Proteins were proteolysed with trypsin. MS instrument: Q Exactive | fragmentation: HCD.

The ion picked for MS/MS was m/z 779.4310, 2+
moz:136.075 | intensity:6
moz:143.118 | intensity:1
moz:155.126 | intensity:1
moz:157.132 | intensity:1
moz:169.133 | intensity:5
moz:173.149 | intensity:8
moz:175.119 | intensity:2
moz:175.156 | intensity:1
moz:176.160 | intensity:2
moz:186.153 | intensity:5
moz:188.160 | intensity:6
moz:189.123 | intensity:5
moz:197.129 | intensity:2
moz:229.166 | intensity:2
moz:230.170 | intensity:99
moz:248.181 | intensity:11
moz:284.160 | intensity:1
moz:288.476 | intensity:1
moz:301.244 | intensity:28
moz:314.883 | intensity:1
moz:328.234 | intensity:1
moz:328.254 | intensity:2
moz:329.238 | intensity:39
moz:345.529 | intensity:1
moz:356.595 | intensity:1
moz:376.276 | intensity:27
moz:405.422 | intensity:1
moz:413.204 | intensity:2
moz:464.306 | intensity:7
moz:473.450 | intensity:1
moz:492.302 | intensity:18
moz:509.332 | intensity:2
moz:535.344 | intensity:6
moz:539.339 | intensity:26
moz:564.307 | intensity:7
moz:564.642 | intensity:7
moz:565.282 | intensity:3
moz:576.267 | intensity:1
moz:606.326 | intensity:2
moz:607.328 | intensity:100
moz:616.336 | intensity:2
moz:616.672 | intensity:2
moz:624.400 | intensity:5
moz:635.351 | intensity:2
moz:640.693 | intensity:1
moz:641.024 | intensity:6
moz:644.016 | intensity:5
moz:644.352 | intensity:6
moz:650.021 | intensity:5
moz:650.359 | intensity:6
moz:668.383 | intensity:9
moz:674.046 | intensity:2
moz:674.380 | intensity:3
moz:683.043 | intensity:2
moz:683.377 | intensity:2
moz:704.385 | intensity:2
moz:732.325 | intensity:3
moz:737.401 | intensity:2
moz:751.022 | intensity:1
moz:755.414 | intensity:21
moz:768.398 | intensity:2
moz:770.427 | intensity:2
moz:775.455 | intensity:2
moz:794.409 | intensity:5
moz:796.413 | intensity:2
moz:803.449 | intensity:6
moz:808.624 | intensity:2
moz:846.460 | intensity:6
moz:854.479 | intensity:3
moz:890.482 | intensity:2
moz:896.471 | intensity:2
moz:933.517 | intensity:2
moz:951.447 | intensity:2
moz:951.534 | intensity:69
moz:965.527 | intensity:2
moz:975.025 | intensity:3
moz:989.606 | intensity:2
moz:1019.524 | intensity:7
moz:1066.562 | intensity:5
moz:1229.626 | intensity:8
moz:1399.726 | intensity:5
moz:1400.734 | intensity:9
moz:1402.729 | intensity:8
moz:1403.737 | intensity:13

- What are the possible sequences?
  [TMT6plex]-VYDPVSEYK[TMT6plex], probability 0.99

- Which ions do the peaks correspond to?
  376.276: y1, 539.339: y2, 668.383: y3, 755.414: y4, 854.479: y5, 951.534: y6, 1066.562: y7, 1229.626: y8, 329.238: b1, 492.302: b2, 607.328: b3, 704.385: b4, 803.449: b5, 890.482: b6, 1019.524: b7, 737.401: y4-H2O, 933.517: y6-H2O, 301.244: a1, 464.306: a2, 775.455: a5, 770.427: precursor-H2O++, 169.133: PV-CO internal, 197.129: PV internal, 284.160: PVS internal, 413.204: PVSE internal, 576.267: PVSEY internal, 136.075: imm Y, 230.170: whole tag

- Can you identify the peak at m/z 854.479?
  For m/z 854.479, the assignment is y5: the last 5 residues (VSEYK), charge 1+.

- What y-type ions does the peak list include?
  y1, y2, y3, y4, y5, y6, y7 and y8.

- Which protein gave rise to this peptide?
  Phosphatidylinositol-3-phosphate phosphatase MTMR1 (MTMR1, Q13613), residues 229 to 237.

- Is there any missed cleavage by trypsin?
  No.